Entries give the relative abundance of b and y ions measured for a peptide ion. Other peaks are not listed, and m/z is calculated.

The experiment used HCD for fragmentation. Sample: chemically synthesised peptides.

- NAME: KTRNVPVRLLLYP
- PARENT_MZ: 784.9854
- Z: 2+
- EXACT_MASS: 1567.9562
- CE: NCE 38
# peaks
116.0706 | 9999 <y1>; 279.1339 | 5338 <y2>
386.2510 | 1657 <b3>; 476.2960 | 3629 <b8(2+)>
589.3800 | 2938 <b10(2+)>; 599.3624 | 2379 <b5>
645.9221 | 5236 <b11(2+)>; 670.4141 | 3496 <y11(2+)>
727.4537 | 4653 <b12(2+)>; 873.5557 | 1861 <y7>
970.6084 | 5511 <y8>; 1183.7197 | 3145 <y10>

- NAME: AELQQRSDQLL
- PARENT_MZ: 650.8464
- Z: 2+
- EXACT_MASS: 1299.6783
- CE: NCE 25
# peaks
132.1019 | 871 <y1>; 201.0870 | 3486 <b2>
245.1860 | 3340 <y2>; 314.1711 | 1176 <b3>
373.2445 | 277 <y3>; 407.2143 | 90 <b7(2+)>
442.2296 | 931 <b4>; 464.7278 | 995 <b8(2+)>
488.2715 | 95 <y4>; 494.2645 | 406 <y8(2+)>
528.7571 | 9999 <b9(2+)>; 550.8066 | 1434 <y9(2+)>
570.2882 | 467 <b5>; 575.3035 | 163 <y5>
585.2991 | 5229 <b10(2+)>; 726.3893 | 1210 <b6>
731.4046 | 1642 <y6>; 813.4213 | 654 <b7>
859.4632 | 2868 <y7>; 928.4483 | 2575 <b8>
987.5218 | 2671 <y8>; 1056.5068 | 8583 <b9>
1100.6058 | 2059 <y9>; 1169.5909 | 1282 <b10>

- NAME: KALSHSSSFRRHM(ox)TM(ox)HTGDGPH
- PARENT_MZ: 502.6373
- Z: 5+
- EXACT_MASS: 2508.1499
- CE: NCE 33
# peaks
156.0768 | 9999 <y1>; 200.1394 | 737 <b2>
253.1295 | 2021 <y2>; 269.1608 | 527 <b5(2+)>
292.1272 | 2428 <y6(2+)>; 310.1510 | 6474 <y3>
313.2234 | 482 <b3>; 360.6566 | 384 <y7(2+)>
400.2554 | 378 <b4>; 425.1779 | 2159 <y4>
482.1994 | 8869 <y5>; 571.2562 | 1459 <y14(3+)>
583.2471 | 3618 <y6>; 597.2910 | 692 <b15(3+)>
629.2775 | 454 <y16(3+)>; 642.9773 | 1828 <b16(3+)>
658.2882 | 2291 <y17(3+)>; 703.9745 | 1493 <y18(3+)>
732.9852 | 3454 <y19(3+)>; 753.0165 | 642 <b20(3+)>

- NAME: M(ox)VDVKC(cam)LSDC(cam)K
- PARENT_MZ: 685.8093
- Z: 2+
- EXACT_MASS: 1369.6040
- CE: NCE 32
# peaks
147.1128 | 1315 <y1>; 247.1111 | 3278 <b2>
307.1435 | 9999 <y2>; 362.1380 | 4570 <b3>
422.1704 | 1061 <y3>; 455.7097 | 723 <y7(2+)>
461.2065 | 1084 <b4>; 505.2439 | 1510 <y8(2+)>
509.2024 | 2583 <y4>; 532.7412 | 212 <b9(2+)>
562.7574 | 1459 <y9(2+)>; 589.3014 | 189 <b5>
612.2916 | 646 <y10(2+)>; 622.2865 | 1640 <y5>
749.3320 | 493 <b6>; 782.3171 | 4934 <y6>
862.4161 | 460 <b7>; 910.4121 | 4543 <y7>
949.4482 | 114 <b8>; 1009.4805 | 2444 <y8>
1064.4751 | 1433 <b9>; 1124.5074 | 4904 <y9>
1223.5759 | 606 <y10>

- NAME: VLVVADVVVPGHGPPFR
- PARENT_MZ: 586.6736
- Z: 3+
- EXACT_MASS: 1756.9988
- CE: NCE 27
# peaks
175.1190 | 153 <y1>; 213.1598 | 8134 <b2>
312.2282 | 3232 <b3>; 355.6903 | 313 <y6(2+)>
384.2010 | 119 <y7(2+)>; 411.2966 | 415 <b4>
432.7274 | 3217 <y8(2+)>; 482.2616 | 1772 <y9(2+)>
482.3337 | 146 <b5>; 516.2929 | 707 <y4>
531.7958 | 851 <y10(2+)>; 573.3143 | 1021 <y5>
581.3300 | 1114 <y11(2+)>; 597.3607 | 420 <b6>
638.8435 | 1969 <y12(2+)>; 674.3621 | 5029 <y13(2+)>
696.4291 | 262 <b7>; 710.3733 | 320 <y6>
723.8962 | 4084 <y14(2+)>; 767.3947 | 437 <y7>
773.4304 | 4082 <y15(2+)>; 829.9725 | 423 <y16(2+)>
864.4475 | 9999 <y8>; 963.5159 | 2164 <y9>
1062.5844 | 1304 <y10>; 1161.6527 | 174 <y11>
1276.6797 | 170 <y12>; 1347.7168 | 219 <y13>

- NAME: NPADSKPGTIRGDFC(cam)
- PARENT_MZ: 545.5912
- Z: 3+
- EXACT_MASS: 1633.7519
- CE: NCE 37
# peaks
179.0485 | 8705 <y1>; 212.1030 | 1135 <b2>
283.1401 | 279 <b3>; 326.1169 | 1144 <y2>
384.1789 | 447 <y6(2+)>; 384.1878 | 447 <b8(2+)>
398.1670 | 171 <b4>; 511.7398 | 2207 <y9(2+)>
575.7873 | 524 <y10(2+)>; 619.3033 | 784 <y11(2+)>
654.2664 | 872 <y5>; 655.3284 | 124 <b13(2+)>
676.8168 | 1813 <y12(2+)>; 712.3354 | 1349 <y13(2+)>
760.8618 | 143 <y14(2+)>; 767.3505 | 905 <y6>
868.3982 | 867 <y7>; 925.4196 | 2323 <y8>
1022.4724 | 9999 <y9>; 1150.5674 | 115 <y10>
1237.5994 | 135 <y11>